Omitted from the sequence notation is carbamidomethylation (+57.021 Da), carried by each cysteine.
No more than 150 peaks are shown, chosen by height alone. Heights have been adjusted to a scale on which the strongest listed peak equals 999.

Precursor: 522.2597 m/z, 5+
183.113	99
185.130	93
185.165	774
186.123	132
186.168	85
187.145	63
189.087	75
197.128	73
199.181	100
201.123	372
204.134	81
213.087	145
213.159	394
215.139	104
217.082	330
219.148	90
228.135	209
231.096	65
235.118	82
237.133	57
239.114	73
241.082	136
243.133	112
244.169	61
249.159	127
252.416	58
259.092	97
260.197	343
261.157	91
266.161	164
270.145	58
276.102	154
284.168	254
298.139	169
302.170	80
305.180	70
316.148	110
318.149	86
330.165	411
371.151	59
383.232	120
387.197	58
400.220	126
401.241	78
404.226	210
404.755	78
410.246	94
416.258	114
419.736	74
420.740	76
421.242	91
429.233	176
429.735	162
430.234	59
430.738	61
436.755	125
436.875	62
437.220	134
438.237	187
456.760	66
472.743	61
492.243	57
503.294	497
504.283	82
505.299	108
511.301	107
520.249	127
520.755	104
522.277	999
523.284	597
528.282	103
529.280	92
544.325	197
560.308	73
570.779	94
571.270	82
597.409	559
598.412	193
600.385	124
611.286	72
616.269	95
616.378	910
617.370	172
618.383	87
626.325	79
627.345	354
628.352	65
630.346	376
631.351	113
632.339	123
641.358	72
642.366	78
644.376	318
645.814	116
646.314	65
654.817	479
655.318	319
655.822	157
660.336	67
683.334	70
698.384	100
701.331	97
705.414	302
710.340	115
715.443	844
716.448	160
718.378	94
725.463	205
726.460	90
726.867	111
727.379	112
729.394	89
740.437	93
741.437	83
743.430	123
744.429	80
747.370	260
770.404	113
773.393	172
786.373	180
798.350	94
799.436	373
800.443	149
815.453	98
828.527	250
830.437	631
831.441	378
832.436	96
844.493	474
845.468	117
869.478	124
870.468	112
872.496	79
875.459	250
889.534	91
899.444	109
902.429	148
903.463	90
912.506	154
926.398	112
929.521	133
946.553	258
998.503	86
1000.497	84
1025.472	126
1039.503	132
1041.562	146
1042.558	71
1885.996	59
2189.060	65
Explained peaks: 284.168 y2, 511.301 y5, 626.325 y6, 773.393 y7, 387.197 y7^2, 902.429 y8, 1039.503 y9, 520.249 y9^2, 570.779 y10^2, 654.817 y12^2, 436.875 y12^3, 799.436 b7, 400.220 b7^2, 912.506 b8, 456.760 b8^2, 1041.562 b9, 266.161 y2-H2O, 645.814 y12-H2O^2, 710.340 y13-H2O^2, 1025.472 y18-NH3^2, 244.169 a3, 520.755 y9^2 13C, 646.314 y12-H2O^2 13C, 655.318 y12^2 13C, 655.822 y12^2 13C2, 800.443 b7 13C, 1042.558 b9 13C
Candidate sequences: {"TAVLREEIEEEPATHEFDGAVHK": 0.90}
Modified residues: none | Elemental formula: C113H175N31O40 | Precursor error: +0.3 ppm | Explained intensity: 16% | Backbone bonds with an ion: 11 of 22 | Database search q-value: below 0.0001 | Taxon: Cupriavidus metallidurans
Likely also present: TDIVIVSAAR (2+), giving 217.082 b2, 330.165 b3, 404.226 y4, 429.233 b4, 503.294 y5, 616.378 y6, 715.443 y7, 828.527 y8

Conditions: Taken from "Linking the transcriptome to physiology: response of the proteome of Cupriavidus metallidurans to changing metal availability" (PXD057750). In terms of species, the sample is from Cupriavidus metallidurans CH34. Sample details: medium: Tris-buffered mineral salt medium with sodium gluconate. Protease for the digest: trypsin. Spectra were recorded on Orbitrap Exploris 480 using HCD fragmentation.